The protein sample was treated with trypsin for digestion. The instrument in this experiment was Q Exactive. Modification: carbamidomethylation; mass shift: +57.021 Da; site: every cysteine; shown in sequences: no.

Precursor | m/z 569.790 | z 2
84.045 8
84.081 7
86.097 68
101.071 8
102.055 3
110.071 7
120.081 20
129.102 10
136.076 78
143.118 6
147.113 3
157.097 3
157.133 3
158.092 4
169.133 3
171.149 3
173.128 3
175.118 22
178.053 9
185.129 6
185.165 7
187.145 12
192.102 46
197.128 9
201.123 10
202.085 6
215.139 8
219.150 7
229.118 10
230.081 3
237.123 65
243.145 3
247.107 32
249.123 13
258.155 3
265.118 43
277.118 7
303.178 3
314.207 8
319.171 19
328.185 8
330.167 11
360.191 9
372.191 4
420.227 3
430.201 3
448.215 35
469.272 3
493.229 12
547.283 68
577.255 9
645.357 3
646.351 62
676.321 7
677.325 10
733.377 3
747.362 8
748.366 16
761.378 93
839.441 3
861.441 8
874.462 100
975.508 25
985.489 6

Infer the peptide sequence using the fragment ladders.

Given a precursor m/z of 569.790 and a charge of 2+, the neutral mass equals 1137.565 Da.

Beginning at water plus a proton (19.018), read the y ions from the C-terminus:
y1 175.118: +156.100 = R
y3 319.171: +144.053 = possibly G + S (order not shown)
y4 448.215: +129.044 = E
y5 547.283: +99.068 = V
y6 646.351: +99.068 = V
y7 761.378: +115.027 = D
y8 874.462: +113.084 = L/I
y9 975.508: +101.046 = T
From the final y ion to the full peptide (MH+): 163.06 = Y

The b-ion series, read from the N-terminus, with a start of 1.007 (one proton):
b2 265.118: +264.111 = possibly T + Y (order not shown)
b4 493.229: +228.111 = possibly D + L/I, or E + V, or M + P (order not shown)

Reading, N- to C-terminus: YTLDVVE[144.053]R (unresolved stretches are given as masses). L = Leu or Ile.

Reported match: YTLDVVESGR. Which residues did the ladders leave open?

144.053 Da is SG, whose residues add up to 144.053.
The peptide's calculated mass is 1137.567 Da.

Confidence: almost certain
Ion assignments: Imm-E-18 = 84.045, Imm-L/I = 86.097, Imm-E = 102.055, Imm-Y = 136.076, y1-17 = 158.092, y1 = 175.118, internal-TL-28 = 187.145, internal-TL-18 = 197.128, internal-LD-28 = 201.123, internal-TL = 215.139, internal-LD = 229.118, a2 = 237.123, b2-18 = 247.107, b2 = 265.118, y3 = 319.171, internal-LDV = 328.185, internal-TLD = 330.167, b3-18 = 360.191, y7-18^2 = 372.191, y4-18 = 430.201, y4 = 448.215, b4 = 493.229, y5 = 547.283, y6 = 646.351, y7 = 761.378, y8 = 874.462, y9 = 975.508